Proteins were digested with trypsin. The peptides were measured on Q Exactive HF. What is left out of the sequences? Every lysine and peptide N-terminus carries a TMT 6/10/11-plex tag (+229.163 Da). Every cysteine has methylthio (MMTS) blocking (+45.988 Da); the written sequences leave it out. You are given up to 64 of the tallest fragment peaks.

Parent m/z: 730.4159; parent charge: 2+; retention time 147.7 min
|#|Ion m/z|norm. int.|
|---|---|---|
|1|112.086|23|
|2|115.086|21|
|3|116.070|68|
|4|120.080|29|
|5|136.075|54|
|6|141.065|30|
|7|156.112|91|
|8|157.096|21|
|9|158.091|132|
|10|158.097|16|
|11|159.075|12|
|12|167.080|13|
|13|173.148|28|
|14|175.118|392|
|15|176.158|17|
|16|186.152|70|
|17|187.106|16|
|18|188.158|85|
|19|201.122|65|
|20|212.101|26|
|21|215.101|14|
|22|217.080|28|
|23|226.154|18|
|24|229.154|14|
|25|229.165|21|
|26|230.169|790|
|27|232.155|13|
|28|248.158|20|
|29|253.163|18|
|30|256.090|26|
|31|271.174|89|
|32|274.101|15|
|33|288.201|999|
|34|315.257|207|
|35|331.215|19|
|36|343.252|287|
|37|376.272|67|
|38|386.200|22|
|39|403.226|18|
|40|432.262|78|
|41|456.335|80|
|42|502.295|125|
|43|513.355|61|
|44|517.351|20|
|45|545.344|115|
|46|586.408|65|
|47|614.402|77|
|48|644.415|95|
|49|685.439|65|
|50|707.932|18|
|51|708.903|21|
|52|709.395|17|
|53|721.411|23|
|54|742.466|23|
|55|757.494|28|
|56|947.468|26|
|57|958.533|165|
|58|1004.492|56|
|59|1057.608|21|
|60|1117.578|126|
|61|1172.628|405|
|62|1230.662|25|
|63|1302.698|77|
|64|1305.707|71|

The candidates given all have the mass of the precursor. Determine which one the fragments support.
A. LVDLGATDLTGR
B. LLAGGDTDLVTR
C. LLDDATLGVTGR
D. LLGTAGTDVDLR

Answer: D, LLGTAGTDVDLR. Count of matched b and y ions: 3 for A, 5 for B, 6 for C and 16 for D.

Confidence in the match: 0.99
Explained peaks:
- 175.12: y1
- 288.20: y2
- 403.23: y3
- 502.30: y4
- 947.47: y9
- 1004.49: y10
- 1117.58: y11
- 343.25: b1
- 456.34: b2
- 513.36: b3
- 614.40: b4
- 685.44: b5
- 742.47: b6
- 958.53: b8
- 1057.61: b9
- 1172.63: b10
- 158.09: y1-17
- 271.17: y2-17
- 386.20: y3-17
- 315.26: a1
- 586.41: a4
- 721.41: p-18^2
- 141.07: internal GT-18
- 159.08: internal GT
- 187.11: internal DV-28
- 215.10: internal DV
- 217.08: internal TD
- 256.09: internal GTD-18
- 274.10: internal GTD
- 112.09: Imm-R-17
- 230.17: intact tag